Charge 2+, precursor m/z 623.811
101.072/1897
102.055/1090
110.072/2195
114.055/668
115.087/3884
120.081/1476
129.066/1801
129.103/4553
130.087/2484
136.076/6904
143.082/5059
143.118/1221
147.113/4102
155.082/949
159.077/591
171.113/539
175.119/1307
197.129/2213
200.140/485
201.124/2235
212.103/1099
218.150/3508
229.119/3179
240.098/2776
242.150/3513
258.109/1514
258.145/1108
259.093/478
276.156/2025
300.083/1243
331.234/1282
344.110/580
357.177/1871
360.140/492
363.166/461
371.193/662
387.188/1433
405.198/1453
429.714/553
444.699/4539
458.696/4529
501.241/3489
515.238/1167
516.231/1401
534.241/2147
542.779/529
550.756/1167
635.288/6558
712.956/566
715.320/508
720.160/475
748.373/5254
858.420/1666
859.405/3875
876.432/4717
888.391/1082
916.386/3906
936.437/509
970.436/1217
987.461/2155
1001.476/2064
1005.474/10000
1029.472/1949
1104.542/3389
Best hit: AAVEQLTEEQ(deam)K
Reliability: 0.99
Next best: none
Species: Homo sapiens
Neutral mass: 1245.607 Da
Fragment annotation:
ion	m/z
y8	1005.474
y5	635.288
y6	748.373
b2	143.082
y7	876.432
y1-H2O	129.103
y1	147.113
a2	115.087
y7-NH3	859.405
b3	242.150
y9	1104.542
internal-VE	229.119
internal-EQ-H2O	240.098
y1-NH3	130.087
internal-VE-CO	201.124
y8-H2O	987.461
y4	534.241
y2	276.156
immonium Q	101.072
internal-VEQ	357.177
y7-H2O	858.420
internal-EQ	258.109
y3	405.198
y3-H2O	387.188
y4-H2O	516.231
internal-AV-CO	143.118
y2-H2O	258.145
immonium E	102.055
b4	371.193
y7-H2O^2	429.714
internal-AV	171.113
internal-TEE	360.140
internal-EE	259.093

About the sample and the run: Source organism: Homo sapiens. Conditions of this sample: strain: HEK293; material: cells; fraction: 07. The proteins had been digested by trypsin. Fragmentation = HCD.